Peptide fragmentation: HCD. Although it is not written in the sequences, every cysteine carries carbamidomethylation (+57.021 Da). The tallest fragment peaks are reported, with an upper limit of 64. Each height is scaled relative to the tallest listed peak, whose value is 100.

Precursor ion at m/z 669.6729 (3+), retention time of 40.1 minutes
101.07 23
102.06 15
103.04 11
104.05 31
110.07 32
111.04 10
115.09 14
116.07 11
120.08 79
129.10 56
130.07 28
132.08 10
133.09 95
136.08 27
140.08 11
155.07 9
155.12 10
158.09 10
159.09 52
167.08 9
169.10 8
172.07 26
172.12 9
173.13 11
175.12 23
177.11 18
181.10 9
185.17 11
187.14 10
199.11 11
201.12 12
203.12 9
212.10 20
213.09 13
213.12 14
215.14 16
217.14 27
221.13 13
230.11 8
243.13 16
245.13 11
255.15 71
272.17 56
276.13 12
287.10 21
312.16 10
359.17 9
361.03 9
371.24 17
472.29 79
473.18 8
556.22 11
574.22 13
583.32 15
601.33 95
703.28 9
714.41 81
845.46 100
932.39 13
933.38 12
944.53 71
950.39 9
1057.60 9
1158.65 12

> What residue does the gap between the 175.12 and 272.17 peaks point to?
Gap 97.05: proline (P), residue mass 97.05.

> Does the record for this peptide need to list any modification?
Modifications to report: none.

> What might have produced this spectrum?
NGDWTFQTLVMLETVPR [secure]

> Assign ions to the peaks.
imm Q 101.07, imm E 102.06, imm M 104.05, imm F 120.08, y(1)-NH3 158.09, imm W 159.09, b(2) 172.07, int. TV-CO 173.13, y(1) 175.12, int. TL-CO 187.14, int. TV 201.12, int. QT-H2O 212.10, int. TL 215.14, int. ML-CO 217.14, int. QT 230.11, int. LE 243.13, int. ML 245.13, y(2)-NH3 255.15, y(2) 272.17, int. FQ 276.13, b(3) 287.10, y(3) 371.24, y(4) 472.29, b(4) 473.18, b(5)-H2O 556.22, b(5) 574.22, y(5)-H2O 583.32, y(5) 601.33, b(6)-H2O 703.28, y(6) 714.41, y(7) 845.46, b(8)-H2O 932.39, b(8)-NH3 933.38, y(8) 944.53, b(8) 950.39, y(9) 1057.60, y(10) 1158.65

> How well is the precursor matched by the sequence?
From the calculated m/z, 669.6717, an error of +1.9 ppm follows.

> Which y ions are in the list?
y1, y2, y3, y4, y5, y6, y7, y8, y9 and y10.

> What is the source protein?
HLA class II histocompatibility antigen, DRB1 beta chain (HLA-DRB1, P01911), residues 179 to 195 (not unique: other genes encoding it, 3).